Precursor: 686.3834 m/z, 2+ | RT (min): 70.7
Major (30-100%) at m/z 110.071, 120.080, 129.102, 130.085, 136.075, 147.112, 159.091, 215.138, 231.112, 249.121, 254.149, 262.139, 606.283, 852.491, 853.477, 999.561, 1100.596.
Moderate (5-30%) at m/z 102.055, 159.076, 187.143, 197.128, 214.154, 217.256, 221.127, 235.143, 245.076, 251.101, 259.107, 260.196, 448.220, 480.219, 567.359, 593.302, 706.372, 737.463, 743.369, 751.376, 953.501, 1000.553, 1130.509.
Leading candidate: GTLTFN(deam)GIGHIIK [almost certain, 99%]
Modifications: deamidation on N6
Formula: C63H102N16O18
Error: -2.6 ppm
Explained intensity: 62%
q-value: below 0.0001
From protein: Fe-S cluster assembly protein SufD (sufD, A0AAX1K0Z8)
Residues: 308-320
Organism: Streptococcus mutans
Measured neutral mass: 1370.752 Da
Order not fixed by the main ion series: G1-T2, G7-I8, G9-I11
Fragment assignments: y1 at 147.112, y2 at 260.196, y5 at 567.359, y7 at 737.463, y8 at 852.491, y9 at 999.561, y10 at 1100.596, b2 at 159.076, y1-H2O at 129.102, y1-NH3 at 130.085, b3-H2O at 254.149, int. TL-CO at 187.143, int. TL-H2O at 197.128, int. TL at 215.138, int. TF-CO at 221.127, int. TF-H2O at 231.112, int. TF at 249.121, imm(H) at 110.071, imm(F) at 120.080

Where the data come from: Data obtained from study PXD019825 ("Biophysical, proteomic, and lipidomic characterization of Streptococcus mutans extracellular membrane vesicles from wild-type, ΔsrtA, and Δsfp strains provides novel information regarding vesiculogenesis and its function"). The origin of the sample is Streptococcus mutans serotype C. Sample details: material: cytoplasmic membrane; medium: Terleckyj defined medium; genotype: srtA deletion. The protease used was trypsin. Instrument of acquisition: Q Exactive HF.